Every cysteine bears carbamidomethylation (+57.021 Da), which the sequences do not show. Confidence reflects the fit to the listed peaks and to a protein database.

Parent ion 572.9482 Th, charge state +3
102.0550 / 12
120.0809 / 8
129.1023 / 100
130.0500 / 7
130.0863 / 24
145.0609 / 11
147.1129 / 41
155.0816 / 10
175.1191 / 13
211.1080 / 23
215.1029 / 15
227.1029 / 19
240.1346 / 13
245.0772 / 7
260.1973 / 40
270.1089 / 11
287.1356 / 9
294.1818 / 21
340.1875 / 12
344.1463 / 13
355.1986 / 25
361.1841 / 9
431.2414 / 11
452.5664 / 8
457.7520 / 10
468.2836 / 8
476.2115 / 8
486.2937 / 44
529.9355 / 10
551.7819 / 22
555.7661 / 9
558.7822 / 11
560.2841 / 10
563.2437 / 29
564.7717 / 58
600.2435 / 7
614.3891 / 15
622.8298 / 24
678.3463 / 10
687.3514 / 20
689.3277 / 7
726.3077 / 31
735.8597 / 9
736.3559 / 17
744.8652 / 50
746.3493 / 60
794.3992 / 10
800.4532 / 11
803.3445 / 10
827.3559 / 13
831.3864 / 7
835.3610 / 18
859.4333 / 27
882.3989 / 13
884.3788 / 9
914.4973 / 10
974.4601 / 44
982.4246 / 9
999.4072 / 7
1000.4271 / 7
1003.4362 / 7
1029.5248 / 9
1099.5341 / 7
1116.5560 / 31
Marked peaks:
102.06	a1
129.10	y1-H2O
130.05	b1
130.09	y1-NH3
147.11	y1
211.11	b2-H2O
260.20	y2
340.19	internal-PEI
344.15	b3
355.20	internal-EKP
457.75	y8++
468.28	y4-H2O
486.29	y4
529.94	y14+++
558.78	y10++
614.39	y5
622.83	y11++
678.35	y12-H2O++
687.35	y12++
735.86	y13-H2O++
736.36	y13-NH3++
744.87	y13++
794.40	y14++
800.45	y7
803.34	b7
914.50	y8
1029.52	y9
1099.53	y10-NH3
1116.56	y10
Match: [Acetyl]-SVDEKSDNGEKPEIK
Probability correct: 0.99
Alternatives: none
Modifications: acetylation on the N-terminus; Chemical formula: C71H117N19O30; Theoretical neutral mass: 1715.8214 Da; Mass error: +0.8 ppm; Cleavages seen: 12 of 14; Precursor neutral mass: 1715.823 Da

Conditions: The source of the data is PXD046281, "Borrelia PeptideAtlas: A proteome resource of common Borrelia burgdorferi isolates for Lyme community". Origin (species): Borreliella burgdorferi. Recorded for this sample: run type: fraction series; strain: B31-5A4; extract: total proteome, high pH reversed-phase fractionation; fraction: fraction 6.